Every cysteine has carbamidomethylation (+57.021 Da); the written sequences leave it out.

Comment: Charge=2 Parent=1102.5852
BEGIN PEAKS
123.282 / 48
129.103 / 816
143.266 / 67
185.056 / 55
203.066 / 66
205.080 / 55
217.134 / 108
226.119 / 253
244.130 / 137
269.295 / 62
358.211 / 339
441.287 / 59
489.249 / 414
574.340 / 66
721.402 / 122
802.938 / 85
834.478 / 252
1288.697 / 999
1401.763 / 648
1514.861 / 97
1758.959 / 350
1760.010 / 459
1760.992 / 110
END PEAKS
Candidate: DSDKPFLLPIEDIFTIQGR (prob. 90%)
Modifications: none
Elemental formula: C101H158N24O31
Precursor mass error: +1.5 ppm
Protein match: Elongation factor Tu (tuf, S5ZR24)
Location: 207-225
Precursor neutral mass: 2203.156 Da
Order not fixed by the main ion series: D1-S2, D3-K4, P5-F6, P9-D12, T15-R19
Interpreted peaks:
| m/z | ion |
|---|---|
| 1288.70 | y11 |
| 1401.76 | y12 |
| 1758.96 | y15 |
| 358.21 | PFL internal |
| 834.48 | y7 |
| 244.13 | DK internal |
| 721.40 | y6 |
| 1514.86 | y13 |
| 203.07 | b2 |
| 574.34 | y5 |
| 185.06 | b2-H2O |

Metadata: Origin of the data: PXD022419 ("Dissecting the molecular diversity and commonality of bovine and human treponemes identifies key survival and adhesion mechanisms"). Sample conditions: organism: Treponema pedis; material: cell pellet. Digestion enzyme: trypsin. The instrument in this experiment was Q Exactive.